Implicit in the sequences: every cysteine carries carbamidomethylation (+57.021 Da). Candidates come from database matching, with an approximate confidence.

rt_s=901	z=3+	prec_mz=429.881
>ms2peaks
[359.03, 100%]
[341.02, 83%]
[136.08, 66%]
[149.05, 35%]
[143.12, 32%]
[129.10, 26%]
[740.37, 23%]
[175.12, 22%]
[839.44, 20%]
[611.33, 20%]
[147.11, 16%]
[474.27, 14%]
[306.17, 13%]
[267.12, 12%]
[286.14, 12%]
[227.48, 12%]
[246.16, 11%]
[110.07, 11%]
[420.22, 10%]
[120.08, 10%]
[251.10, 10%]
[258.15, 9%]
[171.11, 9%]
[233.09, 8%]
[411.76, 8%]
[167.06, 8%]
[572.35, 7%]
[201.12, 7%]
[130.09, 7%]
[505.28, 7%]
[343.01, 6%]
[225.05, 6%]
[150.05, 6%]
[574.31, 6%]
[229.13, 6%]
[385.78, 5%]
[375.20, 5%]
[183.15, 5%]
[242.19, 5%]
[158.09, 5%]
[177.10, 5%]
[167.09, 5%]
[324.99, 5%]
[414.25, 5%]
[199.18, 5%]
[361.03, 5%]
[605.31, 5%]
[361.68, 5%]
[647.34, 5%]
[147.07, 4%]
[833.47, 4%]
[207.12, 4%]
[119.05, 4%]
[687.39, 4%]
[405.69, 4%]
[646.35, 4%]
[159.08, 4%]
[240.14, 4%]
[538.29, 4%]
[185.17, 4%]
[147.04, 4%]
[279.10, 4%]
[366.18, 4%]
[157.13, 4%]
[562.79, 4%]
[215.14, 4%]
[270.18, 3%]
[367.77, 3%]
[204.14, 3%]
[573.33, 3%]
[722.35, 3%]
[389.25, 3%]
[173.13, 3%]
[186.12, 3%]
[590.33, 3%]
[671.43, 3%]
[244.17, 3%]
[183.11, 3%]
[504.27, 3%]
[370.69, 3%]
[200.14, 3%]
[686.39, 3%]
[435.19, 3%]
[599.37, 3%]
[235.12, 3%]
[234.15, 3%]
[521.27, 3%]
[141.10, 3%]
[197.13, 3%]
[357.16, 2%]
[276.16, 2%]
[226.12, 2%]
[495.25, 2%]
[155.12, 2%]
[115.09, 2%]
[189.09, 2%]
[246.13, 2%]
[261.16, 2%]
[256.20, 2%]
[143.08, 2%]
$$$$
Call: YDGIVEHVEAR [confident, 99%]
Elemental formula: C56H86N16O19
Bond coverage: 9 of 10
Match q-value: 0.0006
Observed mass: 1286.621 Da
Order taken from the database: G3-I4
Peak annotations: immonium H 110.07; immonium Y 136.08; y1-NH3 158.09; y1 175.12; y2-NH3 229.13; y2 246.16; a2 251.10; internal GIV 270.18; b2 279.10; internal DGI 286.14; y5++ 306.17; y6-H2O++ 361.68; internal VEH 366.18; y6++ 370.69; y3 375.20; y7++ 420.22; y4 474.27; y9++ 505.28; y10++ 562.79; y5 611.33; y6-H2O 722.35; y6 740.37; y7 839.44

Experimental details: Cleaved with trypsin. These are HCD spectra acquired on Q Exactive HF.